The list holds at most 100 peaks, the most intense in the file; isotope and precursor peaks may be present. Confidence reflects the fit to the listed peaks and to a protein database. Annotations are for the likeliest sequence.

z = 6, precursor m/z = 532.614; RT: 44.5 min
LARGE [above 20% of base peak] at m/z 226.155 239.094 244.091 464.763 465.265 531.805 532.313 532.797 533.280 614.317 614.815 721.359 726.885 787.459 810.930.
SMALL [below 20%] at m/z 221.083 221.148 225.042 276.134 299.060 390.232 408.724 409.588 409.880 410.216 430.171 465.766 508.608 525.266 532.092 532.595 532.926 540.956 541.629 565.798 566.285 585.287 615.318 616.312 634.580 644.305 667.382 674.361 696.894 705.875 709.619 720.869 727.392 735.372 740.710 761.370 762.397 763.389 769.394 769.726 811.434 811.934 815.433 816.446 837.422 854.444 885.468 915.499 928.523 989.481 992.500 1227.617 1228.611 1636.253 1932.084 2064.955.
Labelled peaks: [(390.232, "y4"), (815.433, "y8"), (928.523, "y9"), (464.763, "y9^2"), (565.798, "y11^2"), (1227.617, "y12"), (614.317, "y12^2"), (409.880, "y12^3"), (726.885, "y14^2"), (762.397, "y15^2"), (508.608, "y15^3"), (810.930, "y16^2"), (540.956, "y16^3"), (854.444, "y17^2"), (769.394, "y23^3"), (885.468, "b7"), (226.155, "internal PK"), (244.091, "internal NE"), (430.171, "internal NEW"), (525.266, "internal PKPSD"), (410.216, "y12^3 13C"), (465.265, "y9^2 13C"), (465.766, "y9^2 13C2"), (614.815, "y12^2 13C"), (615.318, "y12^2 13C2"), (727.392, "y14^2 13C"), (769.726, "y23^3 13C"), (811.434, "y16^2 13C"), (811.934, "y16^2 13C2"), (1228.611, "y12 13C")]
Peptide candidates:
- INEWLTKSPDGNKSPAPKPSDLRPGDVSGK, fairly high, 90%
Modified residues: none
Elemental formula: C139H224N40O46
Calculated monoisotopic mass: 3189.6418 Da
Bonds covered: 10 of 29
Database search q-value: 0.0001
Source protein: Caldesmon 1 (Cald1, E9QA15)
Position in protein: 721-750
Species: Mus musculus
Observed mass: 3189.640 Da
Order taken from the database: I1-K7, S8-K13, P17-K18, S20-D21, R23-D26, V27-K30

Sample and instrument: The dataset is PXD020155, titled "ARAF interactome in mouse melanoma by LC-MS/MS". The sample under study is from Mus musculus. The sample: strain: NRAS-mutated mouse melanoma cells; material: cultured melanoma cells; medium: HAM F-12 with 10% fetal bovine serum; extract: anti-ARAF immunoprecipitation, on-bead tryptic digest. Peptides were generated by digestion with trypsin. Fragmentation was carried out by HCD, with Q Exactive HF-X as the instrument.